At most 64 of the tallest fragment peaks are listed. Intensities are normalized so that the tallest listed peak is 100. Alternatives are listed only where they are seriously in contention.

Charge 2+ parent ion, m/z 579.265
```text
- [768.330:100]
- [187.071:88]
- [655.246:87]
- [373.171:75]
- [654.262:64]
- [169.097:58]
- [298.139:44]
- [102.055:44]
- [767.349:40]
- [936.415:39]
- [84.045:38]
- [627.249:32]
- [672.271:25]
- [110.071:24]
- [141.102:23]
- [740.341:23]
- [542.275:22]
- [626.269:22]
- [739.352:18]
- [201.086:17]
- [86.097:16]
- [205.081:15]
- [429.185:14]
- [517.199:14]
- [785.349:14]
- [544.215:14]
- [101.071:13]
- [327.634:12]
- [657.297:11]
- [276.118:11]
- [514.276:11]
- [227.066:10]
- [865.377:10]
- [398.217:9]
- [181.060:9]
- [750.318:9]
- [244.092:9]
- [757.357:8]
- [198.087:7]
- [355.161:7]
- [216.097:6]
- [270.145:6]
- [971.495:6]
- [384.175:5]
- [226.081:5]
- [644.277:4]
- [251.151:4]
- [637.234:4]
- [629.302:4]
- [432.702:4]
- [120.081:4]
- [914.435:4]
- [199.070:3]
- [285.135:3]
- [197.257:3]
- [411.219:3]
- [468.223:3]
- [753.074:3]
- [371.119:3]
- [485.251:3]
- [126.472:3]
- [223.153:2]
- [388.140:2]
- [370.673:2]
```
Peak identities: 84.045 imm. E-H2O | 86.097 imm. L/I | 101.071 a1 | 102.055 imm. E | 110.071 imm. H | 120.081 imm. F | 141.102 internal PA-CO | 169.097 internal PA | 187.071 y2-H2O | 201.086 internal AE | 205.081 y2 | 216.097 a2 | 223.153 internal HI-CO | 226.081 b2-H2O | 227.066 b2-NH3 | 244.092 b2 | 251.151 internal HI | 276.118 y3 | 285.135 internal FH | 298.139 internal PAE | 327.634 b6-H2O^2 | 355.161 y4-H2O | 371.119 b4-NH3 | 373.171 y4 | 384.175 b7-H2O^2 | 388.140 b4 | 398.217 internal FHI | 411.219 internal IPAE | 429.185 internal GSFH | 432.702 b8-H2O^2 | 468.223 b9-H2O^2 | 485.251 internal SFHI | 517.199 b5-H2O | 644.277 a6 | 654.262 b6-H2O | 655.246 b6-NH3 | 672.271 b6 | 757.357 a7 | 767.349 b7-H2O | 768.330 b7-NH3 | 785.349 b7 | 865.377 b8-NH3 | 914.435 y9 | 936.415 b9-NH3
Match: QDGSFHIPAEG
Conf.: confident
PTMs: none | Formula: C50H72N14O18 | Intensity explained: 82% | Cleavages seen: 6 of 10 | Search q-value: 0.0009 | Protein match: 60S ribosomal protein L7 (SMACR_02108, A0A8S8ZG88) | Protein positions: 76-86 | Observed mass: 1156.515 Da | Cleavage: one end was not made by the enzyme | Order taken from the database: Q1-D2, G3-S4, F5-H6, E10-G11

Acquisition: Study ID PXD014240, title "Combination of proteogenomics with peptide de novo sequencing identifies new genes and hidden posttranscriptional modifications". Sample species: Sordaria macrospora. Sample conditions: strain: R19027 (wild type); genotype: wild type; genome: PRJNA391581; material: mycelium; time: 7 days; medium: BMM liquid medium; method: trypsin digestion, pH 8. The protease here was trypsin.